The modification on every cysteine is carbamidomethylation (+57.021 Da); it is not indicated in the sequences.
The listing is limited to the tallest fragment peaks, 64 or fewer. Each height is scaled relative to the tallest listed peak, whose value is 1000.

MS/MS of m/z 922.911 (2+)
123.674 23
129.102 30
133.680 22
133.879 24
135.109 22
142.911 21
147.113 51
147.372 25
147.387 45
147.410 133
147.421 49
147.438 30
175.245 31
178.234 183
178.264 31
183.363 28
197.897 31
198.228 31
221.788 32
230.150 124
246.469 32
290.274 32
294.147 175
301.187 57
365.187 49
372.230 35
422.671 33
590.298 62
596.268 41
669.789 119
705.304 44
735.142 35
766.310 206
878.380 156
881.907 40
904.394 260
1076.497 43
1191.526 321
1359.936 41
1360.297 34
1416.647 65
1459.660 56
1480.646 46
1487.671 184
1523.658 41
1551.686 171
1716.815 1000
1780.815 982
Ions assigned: 147.113 [y1 +K], 294.147 [y2 +M[Oxidation]], 365.187 [y3 +A], 1076.497 [b9], 1191.526 [b10 +D], 596.268 [b10++], 669.789 [b11++ +M[Oxidation]], 705.304 [b12++ +A], 1480.646 [b13 +A], 1551.686 [b14 +A], 129.102 [y1-H2O], 230.150 [y2-CH4SO], 301.187 [y3-CH4SO], 590.298 [y6-CH4SO], 1416.647 [b13-CH4SO], 1487.671 [b14-CH4SO]
Peptide matches: {"LAEQAERYDDM[Oxidation]AAAM[Oxidation]K": "90%"}
Chemical formula: C75H121N21O29S2; Intensity explained: 30%; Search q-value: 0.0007

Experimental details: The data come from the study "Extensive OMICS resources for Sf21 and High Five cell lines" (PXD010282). Organisms in this study: Spodoptera frugiperda and Trichoplusia ni. Experimental condition: strain: High Five; material: cells; extract: tryptic peptides, high pH reversed-phase prefractionated; method: MaxQuant Andromeda peak list, HCD FTMS. Proteolysis: trypsin. Multiply charged fragments may be listed at their singly charged m/z, since the data were charge-deconvoluted.